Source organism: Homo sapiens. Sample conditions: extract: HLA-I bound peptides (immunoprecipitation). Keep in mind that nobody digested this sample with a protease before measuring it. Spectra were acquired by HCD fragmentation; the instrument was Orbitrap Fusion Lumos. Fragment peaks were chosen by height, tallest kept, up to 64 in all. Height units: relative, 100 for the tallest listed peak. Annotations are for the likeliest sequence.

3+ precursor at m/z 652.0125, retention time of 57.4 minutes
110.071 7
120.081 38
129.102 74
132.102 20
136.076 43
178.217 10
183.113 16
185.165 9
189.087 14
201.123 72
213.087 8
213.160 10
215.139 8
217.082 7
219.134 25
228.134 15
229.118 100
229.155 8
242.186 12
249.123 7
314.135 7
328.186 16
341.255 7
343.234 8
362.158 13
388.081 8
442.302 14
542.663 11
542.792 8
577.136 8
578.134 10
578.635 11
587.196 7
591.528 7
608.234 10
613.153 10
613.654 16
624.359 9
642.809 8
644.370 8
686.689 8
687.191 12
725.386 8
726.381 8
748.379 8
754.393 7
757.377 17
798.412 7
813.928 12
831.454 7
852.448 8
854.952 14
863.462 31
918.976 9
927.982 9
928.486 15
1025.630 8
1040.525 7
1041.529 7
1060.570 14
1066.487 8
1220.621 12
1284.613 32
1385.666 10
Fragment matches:
mz,ion
132.102,y1
219.134,y2
852.448,y7
1040.525,y9
1284.613,y11
642.809,y11^2
1385.666,y12
757.377,y13^2
813.928,y14^2
863.462,y15^2
927.982,y16^2
229.118,b2
328.186,b3
1220.621,y11-CH4SO
725.386,y13-CH4SO^2
748.379,y13-H2O^2
831.454,y15-CH4SO^2
854.952,y15-NH3^2
918.976,y16-H2O^2
542.792,b10-H2O^2
201.123,a2
185.165,int. VI-CO
189.087,int. TS
213.160,int. VI
217.082,int. ES
242.186,int. IK
249.123,int. TF
341.255,int. VIK
343.234,int. IKT
442.302,int. VIKT
120.081,imm F
928.486,y16^2 iso1
1041.529,y9 iso1
Suggested sequence: VEVIKTPM(ox)TSQKTFESL
Confidence: 99%
Mods: oxidation on M8; Mass error: +1.4 ppm; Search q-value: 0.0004; From protein: Hydroxyacyl-coenzyme A dehydrogenase, mitochondrial (HADH, Q16836); Residues: 181-197; Taxon: Homo sapiens; Order taken from the database: P7-M8, T9-S10, Q11-E15